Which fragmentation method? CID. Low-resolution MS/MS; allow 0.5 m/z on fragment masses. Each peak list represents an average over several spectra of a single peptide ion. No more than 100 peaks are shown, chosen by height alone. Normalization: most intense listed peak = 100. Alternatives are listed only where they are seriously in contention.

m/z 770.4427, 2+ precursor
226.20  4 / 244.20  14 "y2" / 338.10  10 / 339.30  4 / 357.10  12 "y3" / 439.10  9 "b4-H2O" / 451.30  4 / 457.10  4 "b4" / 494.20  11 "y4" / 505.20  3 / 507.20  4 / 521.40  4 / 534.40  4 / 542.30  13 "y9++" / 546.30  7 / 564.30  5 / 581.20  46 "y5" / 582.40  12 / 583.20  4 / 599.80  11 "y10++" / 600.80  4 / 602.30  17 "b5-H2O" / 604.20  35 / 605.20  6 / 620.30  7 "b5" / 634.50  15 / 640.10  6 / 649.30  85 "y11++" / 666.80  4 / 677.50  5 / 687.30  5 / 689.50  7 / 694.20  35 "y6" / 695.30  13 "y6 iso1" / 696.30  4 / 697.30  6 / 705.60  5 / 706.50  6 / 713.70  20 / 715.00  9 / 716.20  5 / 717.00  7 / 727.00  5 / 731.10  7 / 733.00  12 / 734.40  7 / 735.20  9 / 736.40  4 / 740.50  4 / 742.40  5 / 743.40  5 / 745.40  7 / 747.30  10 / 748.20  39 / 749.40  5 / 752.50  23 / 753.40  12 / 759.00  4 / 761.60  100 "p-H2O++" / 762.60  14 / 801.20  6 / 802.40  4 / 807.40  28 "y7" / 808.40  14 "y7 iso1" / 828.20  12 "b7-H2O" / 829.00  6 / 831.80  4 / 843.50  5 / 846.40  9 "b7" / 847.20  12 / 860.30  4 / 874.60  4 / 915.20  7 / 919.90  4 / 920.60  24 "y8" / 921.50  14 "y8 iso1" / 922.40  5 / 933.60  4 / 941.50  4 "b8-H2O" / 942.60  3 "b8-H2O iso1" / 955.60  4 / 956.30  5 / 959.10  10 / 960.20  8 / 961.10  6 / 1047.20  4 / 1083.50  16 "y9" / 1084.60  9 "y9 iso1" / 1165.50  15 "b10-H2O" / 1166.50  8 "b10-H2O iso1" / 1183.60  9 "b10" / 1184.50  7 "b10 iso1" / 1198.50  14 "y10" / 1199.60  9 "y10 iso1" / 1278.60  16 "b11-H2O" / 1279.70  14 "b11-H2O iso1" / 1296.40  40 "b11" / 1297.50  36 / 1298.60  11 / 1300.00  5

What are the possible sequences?
EIVDYLLLSHLPK
Chance of being right: 0.99
Next best: none

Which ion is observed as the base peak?
m/z 761.60 is p-H2O++: the whole peptide after loss of water.

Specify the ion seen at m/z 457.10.
The identity of the m/z 457.10 peak is b4: the first 4 residues (EIVD), charge 1+.

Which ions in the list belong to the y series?
y2, y3, y4, y5, y6, y7, y8, y9, y10 and y11.